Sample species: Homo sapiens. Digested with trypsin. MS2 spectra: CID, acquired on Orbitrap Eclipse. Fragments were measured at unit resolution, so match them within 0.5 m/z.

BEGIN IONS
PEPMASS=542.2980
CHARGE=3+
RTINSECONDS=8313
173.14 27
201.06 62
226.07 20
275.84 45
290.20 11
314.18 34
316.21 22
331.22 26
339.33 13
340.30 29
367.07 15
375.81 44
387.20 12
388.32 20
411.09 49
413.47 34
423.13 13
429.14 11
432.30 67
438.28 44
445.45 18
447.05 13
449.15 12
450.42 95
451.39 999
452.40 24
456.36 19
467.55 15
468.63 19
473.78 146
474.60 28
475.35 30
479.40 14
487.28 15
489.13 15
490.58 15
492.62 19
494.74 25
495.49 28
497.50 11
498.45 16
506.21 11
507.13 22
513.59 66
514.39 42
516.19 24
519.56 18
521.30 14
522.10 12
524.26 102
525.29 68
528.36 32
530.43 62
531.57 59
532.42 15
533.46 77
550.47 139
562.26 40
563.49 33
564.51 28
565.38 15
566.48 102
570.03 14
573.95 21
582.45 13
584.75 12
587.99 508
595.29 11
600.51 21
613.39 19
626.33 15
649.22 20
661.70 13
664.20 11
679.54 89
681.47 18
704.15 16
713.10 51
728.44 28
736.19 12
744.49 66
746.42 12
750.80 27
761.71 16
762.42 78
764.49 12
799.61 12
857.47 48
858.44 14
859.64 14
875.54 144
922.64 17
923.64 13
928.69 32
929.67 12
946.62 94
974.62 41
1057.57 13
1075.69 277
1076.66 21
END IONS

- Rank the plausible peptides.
  SLDMDSIIAEVK(tmtpro)
P(correct): 0.99

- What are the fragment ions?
    173.14 a(2)
  275.84 y(2)++
  316.21 b(3)
  340.30 y(3)++
  375.81 y(4)++
  438.28 b(8)++
  451.39 y(1)
  452.40 y(1) iso1
  473.78 b(9)++
  533.46 y(2)-NH3
  550.47 y(2)
  562.26 b(5)
  587.99 b(11)++
  679.54 y(3)
  713.10 y(10)++
  762.42 b(7)
  857.47 b(8)-H2O
  858.44 b(8)-H2O iso1
  875.54 b(8)
  946.62 b(9)
  1075.69 b(10)
  1076.66 b(10) iso1

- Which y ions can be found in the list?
  y1, y2, y3, y4 and y10.